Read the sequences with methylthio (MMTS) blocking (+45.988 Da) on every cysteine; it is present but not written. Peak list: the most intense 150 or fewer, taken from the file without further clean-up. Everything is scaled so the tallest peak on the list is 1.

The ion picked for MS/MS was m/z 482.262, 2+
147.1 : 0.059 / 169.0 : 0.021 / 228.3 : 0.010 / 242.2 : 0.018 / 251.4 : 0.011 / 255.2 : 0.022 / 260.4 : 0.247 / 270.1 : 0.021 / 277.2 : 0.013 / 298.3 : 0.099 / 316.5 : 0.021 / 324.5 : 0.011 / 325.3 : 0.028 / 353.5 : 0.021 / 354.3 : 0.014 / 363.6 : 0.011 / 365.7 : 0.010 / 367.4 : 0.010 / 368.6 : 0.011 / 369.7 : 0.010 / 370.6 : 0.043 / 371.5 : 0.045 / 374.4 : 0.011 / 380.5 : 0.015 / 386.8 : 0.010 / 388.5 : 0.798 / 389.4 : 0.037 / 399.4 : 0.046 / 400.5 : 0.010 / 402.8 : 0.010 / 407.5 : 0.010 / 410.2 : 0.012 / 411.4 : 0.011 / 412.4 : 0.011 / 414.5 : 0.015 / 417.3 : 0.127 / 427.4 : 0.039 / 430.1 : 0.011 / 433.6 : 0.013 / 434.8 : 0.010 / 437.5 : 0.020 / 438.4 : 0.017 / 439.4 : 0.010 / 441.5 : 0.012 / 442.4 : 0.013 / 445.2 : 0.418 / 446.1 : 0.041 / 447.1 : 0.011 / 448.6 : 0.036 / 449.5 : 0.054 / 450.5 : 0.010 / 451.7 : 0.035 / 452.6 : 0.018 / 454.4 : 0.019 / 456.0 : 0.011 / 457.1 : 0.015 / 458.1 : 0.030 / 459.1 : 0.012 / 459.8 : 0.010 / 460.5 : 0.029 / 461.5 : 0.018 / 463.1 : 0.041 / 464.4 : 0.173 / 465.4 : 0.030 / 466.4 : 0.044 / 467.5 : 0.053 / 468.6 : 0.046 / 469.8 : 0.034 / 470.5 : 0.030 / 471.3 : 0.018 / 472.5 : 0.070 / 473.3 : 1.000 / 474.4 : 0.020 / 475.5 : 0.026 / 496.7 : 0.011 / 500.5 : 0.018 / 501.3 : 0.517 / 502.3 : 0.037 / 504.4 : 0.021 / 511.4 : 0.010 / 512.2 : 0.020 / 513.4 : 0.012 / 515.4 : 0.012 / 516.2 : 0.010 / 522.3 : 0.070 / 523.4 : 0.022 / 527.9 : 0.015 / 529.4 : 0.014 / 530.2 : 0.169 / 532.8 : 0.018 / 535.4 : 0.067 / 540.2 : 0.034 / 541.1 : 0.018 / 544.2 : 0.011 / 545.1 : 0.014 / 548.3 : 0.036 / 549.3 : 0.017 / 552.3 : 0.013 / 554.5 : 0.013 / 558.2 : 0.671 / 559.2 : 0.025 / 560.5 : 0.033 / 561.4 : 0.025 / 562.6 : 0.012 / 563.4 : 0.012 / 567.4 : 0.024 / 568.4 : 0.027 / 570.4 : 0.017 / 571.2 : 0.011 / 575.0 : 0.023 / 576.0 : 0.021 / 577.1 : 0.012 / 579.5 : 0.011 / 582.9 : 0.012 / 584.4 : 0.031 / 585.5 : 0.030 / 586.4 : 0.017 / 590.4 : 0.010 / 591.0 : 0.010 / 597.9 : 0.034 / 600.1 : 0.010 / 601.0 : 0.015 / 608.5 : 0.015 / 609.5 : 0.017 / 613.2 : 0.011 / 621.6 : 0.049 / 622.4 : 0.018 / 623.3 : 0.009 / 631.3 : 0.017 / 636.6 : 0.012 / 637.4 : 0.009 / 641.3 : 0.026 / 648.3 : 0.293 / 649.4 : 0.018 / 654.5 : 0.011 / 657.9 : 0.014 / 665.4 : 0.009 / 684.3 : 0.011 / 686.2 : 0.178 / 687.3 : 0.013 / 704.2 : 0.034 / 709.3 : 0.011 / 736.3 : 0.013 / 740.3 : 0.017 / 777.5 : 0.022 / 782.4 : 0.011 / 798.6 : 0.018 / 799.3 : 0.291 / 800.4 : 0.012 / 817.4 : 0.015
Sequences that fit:
  EGEFLQLK (prob. 99%)
Modifications: none | Molecular formula: C44H70N10O14 | Theoretical neutral mass: 962.5073 Da | Cleavages seen: 6 of 7 | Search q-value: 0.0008 | Source protein: Circadian clock-controlled protein (BEMITA_LOCUS5118, A0A9P0A9L7) | Organism: Bemisia tabaci | Precursor neutral mass: 962.509 Da
Annotated peaks: y_1 +K at 147.1, y_2 +L at 260.4, y_3 +Q at 388.5, y_4 +L at 501.3, y_5 +F at 648.3, y_6 +E at 777.5, b_4 at 463.1, b_6 +LQ at 704.2, b_2-H2O at 169.0, b_3-H2O at 298.3, b_4-H2O at 445.2, b_5-H2O at 558.2, b_6-H2O at 686.2, b_7-H2O at 799.3, precursor-H2O++ at 473.3, b_4-H2O iso1 at 446.1, y_4 iso1 at 502.3, b_5-H2O iso1 at 559.2, y_5 iso1 at 649.4, b_6-H2O iso1 at 687.3, b_7-H2O iso1 at 800.4

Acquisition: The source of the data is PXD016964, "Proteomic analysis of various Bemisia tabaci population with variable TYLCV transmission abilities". Source species: Bemisia tabaci. Sample conditions: material: whole adult insects; medium: cotton seedlings. The proteins underwent trypsin digestion. Spectra from LTQ Orbitrap Velos. Fragment m/z values are accurate only to about 0.5.